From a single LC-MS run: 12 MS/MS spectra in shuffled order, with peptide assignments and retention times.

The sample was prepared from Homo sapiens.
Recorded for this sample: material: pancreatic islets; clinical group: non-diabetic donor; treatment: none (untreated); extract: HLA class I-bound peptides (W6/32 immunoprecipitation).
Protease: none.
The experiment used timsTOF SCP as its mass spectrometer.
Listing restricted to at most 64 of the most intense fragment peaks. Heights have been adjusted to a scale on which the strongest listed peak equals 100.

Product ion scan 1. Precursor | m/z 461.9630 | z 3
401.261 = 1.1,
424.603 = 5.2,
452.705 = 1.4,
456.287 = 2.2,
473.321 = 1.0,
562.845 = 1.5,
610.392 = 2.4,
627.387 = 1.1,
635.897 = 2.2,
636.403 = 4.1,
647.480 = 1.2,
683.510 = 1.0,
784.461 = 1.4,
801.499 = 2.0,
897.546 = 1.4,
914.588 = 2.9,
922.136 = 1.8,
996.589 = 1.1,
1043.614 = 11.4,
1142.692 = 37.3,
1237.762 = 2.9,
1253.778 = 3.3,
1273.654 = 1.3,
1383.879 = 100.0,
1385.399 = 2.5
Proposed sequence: LKVELSQLRVAK 0.99
Matched peaks: 473.321 y4 | 801.499 y7 | 401.261 y7++ | 914.588 y8 | 1043.614 y9 | 1142.692 y10 | 635.897 y11++ | 456.287 b8++ | 1237.762 b11 | 784.461 y7-NH3 | 897.546 y8-NH3 | 562.845 y10-H2O++ | 1253.778 y11-NH3 | 627.387 y11-NH3++ | 610.392 b11-H2O++ | 1383.879 prec
Elution time: 46.3 minutes

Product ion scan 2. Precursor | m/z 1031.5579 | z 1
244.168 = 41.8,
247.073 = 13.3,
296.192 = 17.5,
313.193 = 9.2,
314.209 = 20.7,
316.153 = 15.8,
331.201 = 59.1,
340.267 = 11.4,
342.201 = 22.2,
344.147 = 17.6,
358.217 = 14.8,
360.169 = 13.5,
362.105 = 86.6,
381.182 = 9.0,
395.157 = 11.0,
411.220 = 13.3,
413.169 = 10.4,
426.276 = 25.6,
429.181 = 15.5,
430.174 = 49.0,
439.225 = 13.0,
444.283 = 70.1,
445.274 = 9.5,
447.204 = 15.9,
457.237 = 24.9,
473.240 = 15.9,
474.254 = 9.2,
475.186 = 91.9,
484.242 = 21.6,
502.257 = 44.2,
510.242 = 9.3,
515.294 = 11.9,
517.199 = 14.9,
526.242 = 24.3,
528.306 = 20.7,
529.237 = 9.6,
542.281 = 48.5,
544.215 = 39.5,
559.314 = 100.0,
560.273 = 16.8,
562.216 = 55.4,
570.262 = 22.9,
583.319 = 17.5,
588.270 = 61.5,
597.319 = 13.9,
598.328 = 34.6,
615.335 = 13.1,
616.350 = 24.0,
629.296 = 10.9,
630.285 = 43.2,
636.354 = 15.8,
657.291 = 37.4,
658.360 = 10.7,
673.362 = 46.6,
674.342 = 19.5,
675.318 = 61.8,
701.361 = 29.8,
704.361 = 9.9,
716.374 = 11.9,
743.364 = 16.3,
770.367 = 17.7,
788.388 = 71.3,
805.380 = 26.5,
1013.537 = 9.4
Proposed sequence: ILMDDLSPK 0.99
Matched peaks: 244.168 y2 | 331.201 y3 | 444.283 y4 | 559.314 y5 | 674.342 y6 | 805.380 y7 | 358.217 b3 | 473.240 b4 | 588.270 b5 | 701.361 b6 | 788.388 b7 | 313.193 y3-H2O | 426.276 y4-H2O | 542.281 y5-NH3 | 570.262 b5-H2O | 770.367 b7-H2O | 560.273 a5 | 673.362 a6 | 1013.537 prec-H2O | 316.153 internal DLS | 344.147 internal DDL | 362.105 internal MDD | 475.186 internal LMDD
Elution time: 39.8 minutes

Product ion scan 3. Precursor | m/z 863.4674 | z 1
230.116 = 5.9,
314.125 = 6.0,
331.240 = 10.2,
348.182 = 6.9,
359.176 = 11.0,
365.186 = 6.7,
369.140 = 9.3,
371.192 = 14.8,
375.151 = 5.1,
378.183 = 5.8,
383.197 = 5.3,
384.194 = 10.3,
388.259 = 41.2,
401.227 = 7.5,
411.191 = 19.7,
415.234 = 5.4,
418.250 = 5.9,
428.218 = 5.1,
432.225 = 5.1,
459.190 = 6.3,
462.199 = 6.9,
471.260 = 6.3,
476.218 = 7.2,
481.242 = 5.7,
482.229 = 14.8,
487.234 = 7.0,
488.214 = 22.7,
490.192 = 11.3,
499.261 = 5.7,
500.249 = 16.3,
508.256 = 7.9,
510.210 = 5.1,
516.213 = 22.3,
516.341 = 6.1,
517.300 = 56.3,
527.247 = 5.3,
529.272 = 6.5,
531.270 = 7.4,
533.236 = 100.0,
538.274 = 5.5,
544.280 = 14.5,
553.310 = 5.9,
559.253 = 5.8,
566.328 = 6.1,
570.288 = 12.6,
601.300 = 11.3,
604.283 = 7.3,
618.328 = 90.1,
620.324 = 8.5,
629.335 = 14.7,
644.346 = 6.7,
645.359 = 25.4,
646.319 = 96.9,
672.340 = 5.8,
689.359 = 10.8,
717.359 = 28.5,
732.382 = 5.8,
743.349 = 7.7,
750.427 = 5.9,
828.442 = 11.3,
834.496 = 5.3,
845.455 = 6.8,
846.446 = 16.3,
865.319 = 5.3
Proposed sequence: AFQEGIAK 0.95
Matched peaks: 331.240 y3 | 388.259 y4 | 517.300 y5 | 645.359 y6 | 476.218 b4 | 533.236 b5 | 646.319 b6 | 717.359 b7 | 459.190 b4-NH3 | 516.213 b5-NH3 | 618.328 a6 | 689.359 a7 | 845.455 prec-H2O | 846.446 prec-NH3 | 371.192 internal EGIA | 428.218 internal QEGI | 462.199 internal FQEG
Elution time: 11.8 minutes

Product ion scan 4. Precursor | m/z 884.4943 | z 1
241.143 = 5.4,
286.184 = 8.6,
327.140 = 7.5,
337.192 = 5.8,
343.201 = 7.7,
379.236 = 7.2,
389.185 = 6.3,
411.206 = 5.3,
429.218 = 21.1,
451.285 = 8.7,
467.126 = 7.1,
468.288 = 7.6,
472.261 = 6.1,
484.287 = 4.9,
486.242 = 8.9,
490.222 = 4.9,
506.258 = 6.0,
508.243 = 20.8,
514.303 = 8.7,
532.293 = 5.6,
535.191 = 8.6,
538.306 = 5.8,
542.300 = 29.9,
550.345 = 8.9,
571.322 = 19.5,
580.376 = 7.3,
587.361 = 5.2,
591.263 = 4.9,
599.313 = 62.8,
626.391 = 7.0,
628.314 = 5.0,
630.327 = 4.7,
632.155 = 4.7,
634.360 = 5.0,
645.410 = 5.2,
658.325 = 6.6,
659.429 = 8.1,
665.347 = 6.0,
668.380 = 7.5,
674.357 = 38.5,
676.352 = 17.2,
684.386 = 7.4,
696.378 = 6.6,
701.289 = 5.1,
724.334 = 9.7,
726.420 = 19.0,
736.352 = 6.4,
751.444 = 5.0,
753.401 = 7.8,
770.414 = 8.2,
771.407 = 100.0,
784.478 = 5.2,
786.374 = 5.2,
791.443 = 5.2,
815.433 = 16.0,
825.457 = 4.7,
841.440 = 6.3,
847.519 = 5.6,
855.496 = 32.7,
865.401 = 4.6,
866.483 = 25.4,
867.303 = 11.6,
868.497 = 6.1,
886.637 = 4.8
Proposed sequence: LPPYAGPGL 0.99
Matched peaks: 286.184 y3 | 343.201 y4 | 674.357 y7 | 771.407 y8 | 542.300 b5 | 599.313 b6 | 696.378 b7 | 753.401 b8 | 514.303 a5 | 571.322 a6 | 668.380 a7 | 866.483 prec-H2O | 389.185 internal PYAG | 429.218 internal PPYA | 486.242 internal PPYAG
Elution time: 47.9 minutes

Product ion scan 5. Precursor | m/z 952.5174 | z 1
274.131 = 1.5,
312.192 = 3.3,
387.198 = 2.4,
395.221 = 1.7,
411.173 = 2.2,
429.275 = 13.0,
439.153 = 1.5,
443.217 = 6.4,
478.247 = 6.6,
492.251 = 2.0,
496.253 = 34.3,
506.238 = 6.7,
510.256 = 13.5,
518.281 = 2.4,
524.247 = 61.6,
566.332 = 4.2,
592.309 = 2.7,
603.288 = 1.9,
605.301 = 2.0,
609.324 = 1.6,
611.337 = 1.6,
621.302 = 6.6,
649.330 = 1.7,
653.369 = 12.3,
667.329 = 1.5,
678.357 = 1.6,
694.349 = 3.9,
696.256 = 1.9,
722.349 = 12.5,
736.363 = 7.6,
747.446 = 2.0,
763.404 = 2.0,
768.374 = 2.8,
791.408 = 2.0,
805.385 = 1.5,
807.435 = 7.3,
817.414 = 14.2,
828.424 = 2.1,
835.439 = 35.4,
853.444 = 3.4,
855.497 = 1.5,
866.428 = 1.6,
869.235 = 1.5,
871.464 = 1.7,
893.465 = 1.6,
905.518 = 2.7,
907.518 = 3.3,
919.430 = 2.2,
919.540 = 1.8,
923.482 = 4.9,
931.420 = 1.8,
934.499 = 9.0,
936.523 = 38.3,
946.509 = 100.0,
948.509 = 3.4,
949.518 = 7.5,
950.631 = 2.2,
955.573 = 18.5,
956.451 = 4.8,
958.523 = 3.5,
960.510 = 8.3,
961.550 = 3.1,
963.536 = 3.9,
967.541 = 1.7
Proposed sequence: ALDSHPTIV 0.99
Matched peaks: 429.275 y4 | 566.332 y5 | 653.369 y6 | 768.374 y7 | 387.198 b4 | 524.247 b5 | 621.302 b6 | 722.349 b7 | 835.439 b8 | 506.238 b5-H2O | 603.288 b6-H2O | 817.414 b8-H2O | 496.253 a5 | 694.349 a7 | 807.435 a8 | 934.499 prec-H2O | 312.192 internal PTI
Elution time: 30.4 minutes

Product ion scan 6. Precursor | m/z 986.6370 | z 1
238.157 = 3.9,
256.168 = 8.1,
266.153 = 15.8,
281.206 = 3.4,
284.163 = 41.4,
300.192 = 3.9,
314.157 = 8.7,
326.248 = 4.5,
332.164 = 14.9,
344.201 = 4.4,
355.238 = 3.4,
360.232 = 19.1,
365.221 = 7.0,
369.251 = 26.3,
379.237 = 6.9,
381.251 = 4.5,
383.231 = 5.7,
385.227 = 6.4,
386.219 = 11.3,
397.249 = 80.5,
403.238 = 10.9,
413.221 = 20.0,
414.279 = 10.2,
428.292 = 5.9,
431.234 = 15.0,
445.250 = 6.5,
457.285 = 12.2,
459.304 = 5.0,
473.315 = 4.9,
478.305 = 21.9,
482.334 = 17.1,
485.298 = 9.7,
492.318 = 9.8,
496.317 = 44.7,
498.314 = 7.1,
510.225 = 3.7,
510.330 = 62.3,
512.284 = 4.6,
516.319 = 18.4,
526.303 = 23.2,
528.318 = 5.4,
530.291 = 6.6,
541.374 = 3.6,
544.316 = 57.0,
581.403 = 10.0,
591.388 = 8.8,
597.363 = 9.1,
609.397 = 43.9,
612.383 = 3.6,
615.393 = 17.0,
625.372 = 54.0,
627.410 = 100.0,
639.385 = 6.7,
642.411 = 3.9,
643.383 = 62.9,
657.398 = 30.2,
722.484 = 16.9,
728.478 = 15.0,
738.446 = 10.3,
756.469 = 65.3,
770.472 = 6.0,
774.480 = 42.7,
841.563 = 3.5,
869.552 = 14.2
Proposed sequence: VLFPSVILV 0.99
Matched peaks: 627.410 y6 | 774.480 y7 | 360.232 b3 | 457.285 b4 | 544.316 b5 | 643.383 b6 | 756.469 b7 | 869.552 b8 | 326.248 y3-H2O | 609.397 y6-H2O | 526.303 b5-H2O | 625.372 b6-H2O | 516.319 a5 | 615.393 a6 | 728.478 a7 | 841.563 a8 | 266.153 internal PSV-H2O | 284.163 internal PSV | 300.192 internal SVI | 314.157 internal FPS-H2O | 332.164 internal FPS | 397.249 internal PSVI | 431.234 internal FPSV | 445.250 internal LFPS | 510.330 internal PSVIL
Elution time: 73.0 minutes

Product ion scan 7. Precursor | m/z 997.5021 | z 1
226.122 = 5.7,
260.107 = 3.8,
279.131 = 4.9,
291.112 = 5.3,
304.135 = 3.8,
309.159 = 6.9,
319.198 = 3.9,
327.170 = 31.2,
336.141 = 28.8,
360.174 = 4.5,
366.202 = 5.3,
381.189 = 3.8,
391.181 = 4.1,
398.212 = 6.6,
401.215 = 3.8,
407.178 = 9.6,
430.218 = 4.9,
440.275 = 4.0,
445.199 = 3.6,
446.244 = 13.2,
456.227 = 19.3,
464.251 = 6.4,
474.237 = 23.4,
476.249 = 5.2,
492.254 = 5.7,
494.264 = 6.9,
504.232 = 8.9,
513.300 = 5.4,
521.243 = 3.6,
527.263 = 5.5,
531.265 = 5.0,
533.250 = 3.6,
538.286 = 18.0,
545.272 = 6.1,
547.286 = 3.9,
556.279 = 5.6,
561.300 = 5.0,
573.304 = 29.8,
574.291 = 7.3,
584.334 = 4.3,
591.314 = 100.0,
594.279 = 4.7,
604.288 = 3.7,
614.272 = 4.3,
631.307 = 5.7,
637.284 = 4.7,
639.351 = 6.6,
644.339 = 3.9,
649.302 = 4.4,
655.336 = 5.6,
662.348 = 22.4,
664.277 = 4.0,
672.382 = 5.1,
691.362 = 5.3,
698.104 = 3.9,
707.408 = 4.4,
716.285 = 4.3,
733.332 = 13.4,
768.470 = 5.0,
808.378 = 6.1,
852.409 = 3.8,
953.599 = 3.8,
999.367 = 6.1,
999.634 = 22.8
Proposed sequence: GMFAPQTFV 0.99
Matched peaks: 366.202 y3 | 494.264 y4 | 591.314 y5 | 662.348 y6 | 336.141 b3 | 407.178 b4 | 504.232 b5 | 733.332 b7 | 476.249 y4-H2O | 573.304 y5-H2O | 574.291 y5-NH3 | 644.339 y6-H2O | 614.272 b6-H2O | 226.122 internal PQ | 309.159 internal PQT-H2O | 327.170 internal PQT | 474.237 internal PQTF
Elution time: 59.7 minutes

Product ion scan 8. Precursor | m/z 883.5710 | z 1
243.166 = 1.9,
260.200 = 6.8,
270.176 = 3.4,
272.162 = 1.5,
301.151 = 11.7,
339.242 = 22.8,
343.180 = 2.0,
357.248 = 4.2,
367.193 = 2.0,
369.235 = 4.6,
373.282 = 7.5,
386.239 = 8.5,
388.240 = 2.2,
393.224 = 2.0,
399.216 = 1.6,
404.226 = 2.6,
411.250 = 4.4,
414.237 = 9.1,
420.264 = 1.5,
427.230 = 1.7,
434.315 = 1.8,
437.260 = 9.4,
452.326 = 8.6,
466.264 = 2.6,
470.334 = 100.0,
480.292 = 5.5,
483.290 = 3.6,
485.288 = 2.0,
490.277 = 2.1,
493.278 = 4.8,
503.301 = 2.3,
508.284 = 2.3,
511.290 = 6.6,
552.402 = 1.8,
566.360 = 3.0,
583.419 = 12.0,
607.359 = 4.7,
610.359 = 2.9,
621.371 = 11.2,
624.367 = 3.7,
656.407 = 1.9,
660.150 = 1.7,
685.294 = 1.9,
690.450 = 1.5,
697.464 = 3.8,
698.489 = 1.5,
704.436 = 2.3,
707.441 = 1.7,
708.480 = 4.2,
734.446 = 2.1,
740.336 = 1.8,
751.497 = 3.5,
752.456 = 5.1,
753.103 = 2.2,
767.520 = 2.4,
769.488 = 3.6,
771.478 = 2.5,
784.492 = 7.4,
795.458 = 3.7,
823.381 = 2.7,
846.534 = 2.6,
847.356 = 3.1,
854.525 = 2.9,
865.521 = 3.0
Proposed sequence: VSNIPLKL 0.99
Matched peaks: 260.200 y2 | 373.282 y3 | 470.334 y4 | 583.419 y5 | 697.464 y6 | 784.492 y7 | 301.151 b3 | 414.237 b4 | 511.290 b5 | 624.367 b6 | 752.456 b7 | 452.326 y4-H2O | 493.278 b5-H2O | 734.446 b7-H2O | 386.239 a4 | 483.290 a5 | 339.242 internal PLK
Elution time: 42.6 minutes

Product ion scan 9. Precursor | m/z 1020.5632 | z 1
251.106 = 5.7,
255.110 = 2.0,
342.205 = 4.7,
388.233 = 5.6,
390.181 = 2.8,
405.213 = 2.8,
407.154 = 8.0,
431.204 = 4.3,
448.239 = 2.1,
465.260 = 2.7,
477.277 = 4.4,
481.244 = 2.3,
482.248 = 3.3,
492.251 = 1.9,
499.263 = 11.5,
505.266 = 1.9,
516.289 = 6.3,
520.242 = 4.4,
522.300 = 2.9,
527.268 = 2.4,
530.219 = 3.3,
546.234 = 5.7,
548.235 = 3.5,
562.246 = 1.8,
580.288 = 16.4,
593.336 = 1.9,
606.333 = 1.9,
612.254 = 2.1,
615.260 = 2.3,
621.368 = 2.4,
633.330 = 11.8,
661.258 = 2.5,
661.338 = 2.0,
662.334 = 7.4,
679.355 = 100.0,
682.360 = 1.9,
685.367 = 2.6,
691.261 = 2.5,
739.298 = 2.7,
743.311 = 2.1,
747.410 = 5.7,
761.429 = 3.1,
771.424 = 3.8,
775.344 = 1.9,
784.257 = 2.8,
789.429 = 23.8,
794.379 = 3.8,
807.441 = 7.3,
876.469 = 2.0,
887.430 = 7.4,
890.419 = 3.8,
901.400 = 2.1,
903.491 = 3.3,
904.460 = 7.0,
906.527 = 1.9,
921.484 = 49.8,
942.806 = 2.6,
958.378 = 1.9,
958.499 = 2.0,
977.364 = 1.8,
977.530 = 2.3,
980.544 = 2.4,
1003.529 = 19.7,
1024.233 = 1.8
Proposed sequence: LIDYQRNV 0.99
Matched peaks: 388.233 y3 | 516.289 y4 | 679.355 y5 | 794.379 y6 | 342.205 b3 | 505.266 b4 | 633.330 b5 | 789.429 b6 | 903.491 b7 | 499.263 y4-NH3 | 662.334 y5-NH3 | 890.419 y7-NH3 | 771.424 b6-H2O | 477.277 a4 | 761.429 a6 | 1003.529 prec-NH3 | 407.154 internal DYQ | 448.239 internal YQR | 520.242 internal IDYQ
Elution time: 34.5 minutes

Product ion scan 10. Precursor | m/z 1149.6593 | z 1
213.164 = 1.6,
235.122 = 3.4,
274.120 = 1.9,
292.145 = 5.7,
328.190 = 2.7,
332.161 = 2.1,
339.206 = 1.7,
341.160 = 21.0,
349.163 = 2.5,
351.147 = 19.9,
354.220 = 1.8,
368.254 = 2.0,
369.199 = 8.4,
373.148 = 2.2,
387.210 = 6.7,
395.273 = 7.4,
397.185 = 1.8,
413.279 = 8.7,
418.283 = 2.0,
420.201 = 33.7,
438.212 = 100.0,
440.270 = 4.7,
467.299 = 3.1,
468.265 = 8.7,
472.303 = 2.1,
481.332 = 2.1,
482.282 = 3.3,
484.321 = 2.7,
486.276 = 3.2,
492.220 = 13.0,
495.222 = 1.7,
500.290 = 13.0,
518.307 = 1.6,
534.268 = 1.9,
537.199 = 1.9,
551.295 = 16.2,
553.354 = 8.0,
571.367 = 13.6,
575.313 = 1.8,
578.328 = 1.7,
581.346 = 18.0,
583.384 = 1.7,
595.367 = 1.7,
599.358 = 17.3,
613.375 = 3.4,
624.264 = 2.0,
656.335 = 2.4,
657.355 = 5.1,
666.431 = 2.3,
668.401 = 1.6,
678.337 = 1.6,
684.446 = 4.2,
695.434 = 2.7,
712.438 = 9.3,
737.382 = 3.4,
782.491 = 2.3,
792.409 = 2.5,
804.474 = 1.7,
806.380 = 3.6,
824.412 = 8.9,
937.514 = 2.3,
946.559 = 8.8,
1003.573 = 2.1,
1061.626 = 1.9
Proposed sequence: LVLSWLPHGGA 0.99
Matched peaks: 341.160 y4 | 438.212 y5 | 551.295 y6 | 737.382 y7 | 824.412 y8 | 937.514 y9 | 213.164 b2 | 413.279 b4 | 599.358 b5 | 712.438 b6 | 946.559 b8 | 1003.573 b9 | 581.346 b5-H2O | 571.367 a5 | 684.446 a6 | 235.122 internal PH | 274.120 internal SW | 292.145 internal PHG | 349.163 internal PHGG | 369.199 internal LSW-H2O | 387.210 internal LSW | 486.276 internal VLSW | 500.290 internal LSWL
Elution time: 55.4 minutes

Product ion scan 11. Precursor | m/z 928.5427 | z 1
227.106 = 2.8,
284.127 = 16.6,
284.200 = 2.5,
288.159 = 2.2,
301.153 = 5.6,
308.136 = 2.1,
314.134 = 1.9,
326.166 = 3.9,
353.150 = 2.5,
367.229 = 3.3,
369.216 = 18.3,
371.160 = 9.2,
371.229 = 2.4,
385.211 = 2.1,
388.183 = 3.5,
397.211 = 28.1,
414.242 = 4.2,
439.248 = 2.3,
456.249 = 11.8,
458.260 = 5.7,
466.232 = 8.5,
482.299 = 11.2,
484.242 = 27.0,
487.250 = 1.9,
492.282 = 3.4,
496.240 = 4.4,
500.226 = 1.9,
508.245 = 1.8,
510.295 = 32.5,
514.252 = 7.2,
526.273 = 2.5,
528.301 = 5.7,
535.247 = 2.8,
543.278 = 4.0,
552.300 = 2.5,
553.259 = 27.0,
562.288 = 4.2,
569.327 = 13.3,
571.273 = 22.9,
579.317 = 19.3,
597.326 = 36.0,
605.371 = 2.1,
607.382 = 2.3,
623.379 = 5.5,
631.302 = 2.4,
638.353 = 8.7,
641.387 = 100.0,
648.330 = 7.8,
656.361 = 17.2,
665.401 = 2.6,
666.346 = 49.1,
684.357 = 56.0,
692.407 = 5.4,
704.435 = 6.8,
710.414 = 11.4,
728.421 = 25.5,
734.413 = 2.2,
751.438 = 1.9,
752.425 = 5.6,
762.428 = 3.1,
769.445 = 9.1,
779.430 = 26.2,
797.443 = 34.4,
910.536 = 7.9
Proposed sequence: SLSPEGLLI 0.99
Matched peaks: 641.387 y6 | 728.421 y7 | 288.159 b3 | 385.211 b4 | 514.252 b5 | 571.273 b6 | 684.357 b7 | 797.443 b8 | 623.379 y6-H2O | 710.414 y7-H2O | 496.240 b5-H2O | 553.259 b6-H2O | 666.346 b7-H2O | 779.430 b8-H2O | 543.278 a6 | 656.361 a7 | 769.445 a8 | 910.536 prec-H2O | 227.106 internal PE | 284.127 internal PEG | 284.200 internal GLL | 314.134 internal SPE | 371.160 internal SPEG | 397.211 internal PEGL | 510.295 internal PEGLL
Elution time: 64.7 minutes

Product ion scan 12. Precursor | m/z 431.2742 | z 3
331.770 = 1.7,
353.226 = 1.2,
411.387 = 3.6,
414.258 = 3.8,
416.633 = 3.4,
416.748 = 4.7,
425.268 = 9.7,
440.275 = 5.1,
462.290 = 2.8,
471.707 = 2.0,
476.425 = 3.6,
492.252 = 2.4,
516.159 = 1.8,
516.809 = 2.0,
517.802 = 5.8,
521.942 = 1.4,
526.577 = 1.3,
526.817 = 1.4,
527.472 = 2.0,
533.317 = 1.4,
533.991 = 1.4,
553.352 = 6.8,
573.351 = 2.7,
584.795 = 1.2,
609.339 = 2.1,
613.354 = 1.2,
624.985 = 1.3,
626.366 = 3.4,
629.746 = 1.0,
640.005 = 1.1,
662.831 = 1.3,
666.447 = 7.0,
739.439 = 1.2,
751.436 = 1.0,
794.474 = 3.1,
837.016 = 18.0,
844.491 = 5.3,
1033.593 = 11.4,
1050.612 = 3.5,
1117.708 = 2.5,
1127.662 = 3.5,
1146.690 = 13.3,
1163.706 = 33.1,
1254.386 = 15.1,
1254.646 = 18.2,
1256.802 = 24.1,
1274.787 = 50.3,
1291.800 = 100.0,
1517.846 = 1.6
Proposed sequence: KIQQQIIRHK 0.99
Matched peaks: 440.275 y3 | 553.352 y4 | 666.447 y5 | 1050.612 y8 | 1163.706 y9 | 626.366 b5 | 739.439 b6 | 573.351 b9++ | 1033.593 y8-NH3 | 1146.690 y9-NH3 | 353.226 b3-NH3 | 609.339 b5-NH3 | 1127.662 b9-H2O | 425.268 prec-H2O+++ | 1291.800 prec
Elution time: 3.9 minutes